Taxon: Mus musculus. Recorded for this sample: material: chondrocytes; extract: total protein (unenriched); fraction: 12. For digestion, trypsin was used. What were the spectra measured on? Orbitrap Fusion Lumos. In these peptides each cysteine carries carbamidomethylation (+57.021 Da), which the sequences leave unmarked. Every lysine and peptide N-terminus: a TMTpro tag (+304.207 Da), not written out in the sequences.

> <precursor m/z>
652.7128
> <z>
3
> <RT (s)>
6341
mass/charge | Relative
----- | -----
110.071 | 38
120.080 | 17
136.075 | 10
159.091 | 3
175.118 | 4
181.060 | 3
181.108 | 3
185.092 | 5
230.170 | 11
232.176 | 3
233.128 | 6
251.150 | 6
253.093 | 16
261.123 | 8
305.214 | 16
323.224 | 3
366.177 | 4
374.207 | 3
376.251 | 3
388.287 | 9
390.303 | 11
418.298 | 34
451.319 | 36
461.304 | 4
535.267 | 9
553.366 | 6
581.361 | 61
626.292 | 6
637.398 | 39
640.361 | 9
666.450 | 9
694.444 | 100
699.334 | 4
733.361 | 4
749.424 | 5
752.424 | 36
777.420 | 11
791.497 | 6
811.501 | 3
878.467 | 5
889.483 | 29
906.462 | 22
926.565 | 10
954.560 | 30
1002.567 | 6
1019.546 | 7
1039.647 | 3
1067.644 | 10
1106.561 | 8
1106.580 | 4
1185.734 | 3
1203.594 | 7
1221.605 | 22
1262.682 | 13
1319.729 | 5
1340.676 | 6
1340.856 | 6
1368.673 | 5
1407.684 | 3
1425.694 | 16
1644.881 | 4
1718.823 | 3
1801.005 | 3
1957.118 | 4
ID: IYLPYLHDWK
Confidence: confident, 99%
Other contenders: none found
Modifications: only the fixed ones
Formula: C84[13C]14H144N16[15N]4O21
Monoisotopic mass: 1955.1166 Da
Mass error: -0.0 ppm
Intensity explained: 70%
Source protein: Tumor susceptibility gene 101 protein (Tsg101, Q61187)
Residues: 109-118
Protein's organism: Mus musculus
Peaks accounted for:
110.07: Imm-H
136.08: Imm-Y
159.09: Imm-W
233.13: int(PY-CO)
251.15: int(LH)
253.09: int(HD)
261.12: int(PY)
305.21: intact tag
366.18: int(LHD)
374.21: int(YLP)
390.30: a1+
418.30: b1+
451.32: y1+
553.37: a2+
581.36: b2+
626.29: int(PYLHD)
637.40: y2+
666.45: a3+
694.44: b3+
752.42: y3+
791.50: b4+
889.48: y4+
926.57: a5+
954.56: b5+
1002.57: y5+
1039.65: a6+
1067.64: b6+
1262.68: y7+
1319.73: b8+